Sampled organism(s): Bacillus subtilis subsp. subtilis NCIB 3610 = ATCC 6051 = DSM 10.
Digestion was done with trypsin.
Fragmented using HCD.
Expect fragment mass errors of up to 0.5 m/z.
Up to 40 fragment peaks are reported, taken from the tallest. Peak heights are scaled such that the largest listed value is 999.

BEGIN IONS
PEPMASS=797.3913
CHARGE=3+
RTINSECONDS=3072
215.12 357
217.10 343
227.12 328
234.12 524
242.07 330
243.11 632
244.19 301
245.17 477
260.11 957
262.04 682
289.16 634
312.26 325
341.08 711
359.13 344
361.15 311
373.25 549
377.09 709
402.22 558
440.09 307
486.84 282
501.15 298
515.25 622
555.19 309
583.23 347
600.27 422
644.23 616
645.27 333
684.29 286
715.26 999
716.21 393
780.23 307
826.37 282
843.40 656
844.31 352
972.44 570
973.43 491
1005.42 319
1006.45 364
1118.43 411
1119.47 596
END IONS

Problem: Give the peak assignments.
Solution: 242.07 b2-H2O, 260.11 b2, 289.16 y2, 373.25 b3, 402.22 y3, 486.84 y8 2+, 501.15 b4, 515.25 y4, 600.27 b5, 644.23 y5, 645.27 y5 13C, 715.26 y6, 716.21 y6 13C, 826.37 y7-NH3, 843.40 y7, 844.31 y7 13C, 972.44 y8

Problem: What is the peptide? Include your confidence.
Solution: MQLQVMNSPFNQEQAELLNR, confident

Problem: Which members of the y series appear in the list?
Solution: y2, y3, y4, y5, y6, y7 and y8.

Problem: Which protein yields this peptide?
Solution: Sulfite reductase [NADPH] flavoprotein alpha-component (cysJ, O32214), residues 1 to 20.

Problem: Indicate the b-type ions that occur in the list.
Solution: b2, b3, b4 and b5.

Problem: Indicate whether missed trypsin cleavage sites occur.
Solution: No.